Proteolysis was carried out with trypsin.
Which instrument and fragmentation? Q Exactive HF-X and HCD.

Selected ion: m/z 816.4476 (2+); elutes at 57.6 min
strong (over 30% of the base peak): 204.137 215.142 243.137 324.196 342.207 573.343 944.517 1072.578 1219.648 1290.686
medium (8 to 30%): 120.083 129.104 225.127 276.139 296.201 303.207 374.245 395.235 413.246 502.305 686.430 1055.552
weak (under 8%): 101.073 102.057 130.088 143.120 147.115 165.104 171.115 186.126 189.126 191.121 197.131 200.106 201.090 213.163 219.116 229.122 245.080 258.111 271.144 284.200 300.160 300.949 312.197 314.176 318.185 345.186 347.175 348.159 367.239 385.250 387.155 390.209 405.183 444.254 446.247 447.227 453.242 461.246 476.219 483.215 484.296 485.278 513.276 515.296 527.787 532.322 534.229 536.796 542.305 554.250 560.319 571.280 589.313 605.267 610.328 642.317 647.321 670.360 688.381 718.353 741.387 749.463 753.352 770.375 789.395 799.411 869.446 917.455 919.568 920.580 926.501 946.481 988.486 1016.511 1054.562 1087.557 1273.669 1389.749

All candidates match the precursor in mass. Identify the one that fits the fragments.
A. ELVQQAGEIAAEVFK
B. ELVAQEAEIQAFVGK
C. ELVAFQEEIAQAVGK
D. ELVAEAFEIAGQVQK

Answer: C

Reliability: confident
Interpreted peaks:
imm. Q	101.073
a1	102.057
imm. F	120.083
y1-H2O	129.104
y1-NH3	130.088
internal VA-CO	143.120
y1	147.115
internal VA	171.115
y2-H2O	186.126
internal AF-CO	191.121
internal AQ	200.106
y2	204.137
internal LV	213.163
a2	215.142
internal AF	219.116
b2-H2O	225.127
b2	243.137
internal QE	258.111
internal AQA	271.144
internal FQ	276.139
internal LVA	284.200
y3	303.207
internal EIA	314.176
internal VAF	318.185
b3-H2O	324.196
b3	342.207
internal AFQ	347.175
y4	374.245
a4	385.250
internal QEE	387.155
b4-H2O	395.235
internal FQE	405.183
b4	413.246
internal VAFQ	446.247
internal AFQE	476.219
y5-NH3	485.278
y5	502.305
y10-H2O++	527.787
a5	532.322
internal FQEE	534.229
y10++	536.796
b5-H2O	542.305
b5	560.319
y6	573.343
y11++	610.328
b6-H2O	670.360
y7	686.430
b6	688.381
b7-H2O	799.411
y9-H2O	926.501
y9	944.517
y10-H2O	1054.562
y10-NH3	1055.552
y10	1072.578
y11	1219.648
y12-NH3	1273.669
y12	1290.686
y13	1389.749